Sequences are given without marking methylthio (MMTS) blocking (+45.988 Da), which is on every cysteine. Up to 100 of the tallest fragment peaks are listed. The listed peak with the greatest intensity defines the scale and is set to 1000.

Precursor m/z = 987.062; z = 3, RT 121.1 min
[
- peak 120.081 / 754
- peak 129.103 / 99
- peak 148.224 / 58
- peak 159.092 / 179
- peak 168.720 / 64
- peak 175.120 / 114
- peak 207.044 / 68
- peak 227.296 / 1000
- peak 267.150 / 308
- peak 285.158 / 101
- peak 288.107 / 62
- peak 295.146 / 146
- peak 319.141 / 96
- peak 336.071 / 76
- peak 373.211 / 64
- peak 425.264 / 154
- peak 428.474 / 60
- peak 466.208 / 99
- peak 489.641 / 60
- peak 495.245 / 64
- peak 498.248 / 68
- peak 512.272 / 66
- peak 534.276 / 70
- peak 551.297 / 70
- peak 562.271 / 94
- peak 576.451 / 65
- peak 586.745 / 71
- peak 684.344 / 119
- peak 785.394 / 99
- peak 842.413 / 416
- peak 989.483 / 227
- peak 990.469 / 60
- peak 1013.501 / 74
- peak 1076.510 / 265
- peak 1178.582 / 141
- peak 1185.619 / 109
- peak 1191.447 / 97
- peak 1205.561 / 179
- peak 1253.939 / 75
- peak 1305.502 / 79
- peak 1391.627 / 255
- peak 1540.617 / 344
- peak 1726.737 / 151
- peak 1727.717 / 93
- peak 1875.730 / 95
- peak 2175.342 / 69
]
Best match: FFGNLMDAGMCSVCGEESFGTGSDHIR
Confidence: 99%
Modifications: only the fixed ones
Formula: C122H183N33O41S6
Monoisotopic mass: 2958.1573 Da
Explained intensity: 59%
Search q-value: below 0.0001
Order taken from the database: G3-N4, L5-M10, S12-V13, G15-E16, G22-D24, H25-I26
Assignments: 120.081 imm. F, 175.120 y1, 267.150 a2, 285.158 internal GNL, 295.146 b2, 319.141 internal FGN, 336.071 internal CGE, 425.264 y3, 466.208 b4, 495.245 y9²⁺, 562.271 b5-NH3, 684.344 y6, 785.394 y7, 842.413 y8, 989.483 y9, 1076.510 y10, 1205.561 y11, 1391.627 y13, 1540.617 y14, 1726.737 y16, 1875.730 y17

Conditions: The origin of the sample is Arabidopsis thaliana. Digestion protease: trypsin. Acquisition: HCD on Orbitrap Exploris 480.